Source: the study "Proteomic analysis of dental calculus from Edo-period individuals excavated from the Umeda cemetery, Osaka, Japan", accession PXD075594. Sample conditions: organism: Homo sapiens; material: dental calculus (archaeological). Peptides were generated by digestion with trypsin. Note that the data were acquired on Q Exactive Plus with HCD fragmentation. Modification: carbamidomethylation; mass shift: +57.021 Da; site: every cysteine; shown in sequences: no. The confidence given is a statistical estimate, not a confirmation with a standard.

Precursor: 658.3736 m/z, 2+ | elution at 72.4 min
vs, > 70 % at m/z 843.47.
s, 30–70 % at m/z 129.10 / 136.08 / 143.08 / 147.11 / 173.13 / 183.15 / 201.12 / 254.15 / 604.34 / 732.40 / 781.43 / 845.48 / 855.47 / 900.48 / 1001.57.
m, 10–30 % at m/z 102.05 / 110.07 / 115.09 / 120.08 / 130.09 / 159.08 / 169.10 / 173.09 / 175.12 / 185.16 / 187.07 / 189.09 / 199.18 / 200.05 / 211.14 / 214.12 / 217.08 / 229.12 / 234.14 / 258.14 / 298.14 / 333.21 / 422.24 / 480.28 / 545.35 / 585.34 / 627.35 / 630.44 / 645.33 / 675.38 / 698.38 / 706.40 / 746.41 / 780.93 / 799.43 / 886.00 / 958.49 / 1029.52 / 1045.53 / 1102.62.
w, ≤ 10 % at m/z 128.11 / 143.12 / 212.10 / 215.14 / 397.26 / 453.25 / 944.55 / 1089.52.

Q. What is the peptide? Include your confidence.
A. AAATGVLFSTHLK
How sure: firm

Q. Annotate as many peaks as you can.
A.
110.07	imm(H)
115.09	a2
120.08	imm(F)
129.10	y1-H2O
130.09	y1-NH3
143.08	b2
147.11	y1
214.12	b3
258.14	int. TGV
397.26	y3
453.25	b6-H2O
585.34	y5
732.40	y6
845.48	y7
944.55	y8
1001.57	y9
1102.62	y10

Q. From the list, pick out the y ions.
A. y1, y3, y5, y6, y7, y8, y9 and y10.

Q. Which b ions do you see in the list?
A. b2 and b3.

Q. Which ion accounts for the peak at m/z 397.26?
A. That peak, m/z 397.26, is y3: the last 3 residues (HLK), charge 1+.

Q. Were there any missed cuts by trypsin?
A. Zero missed sites.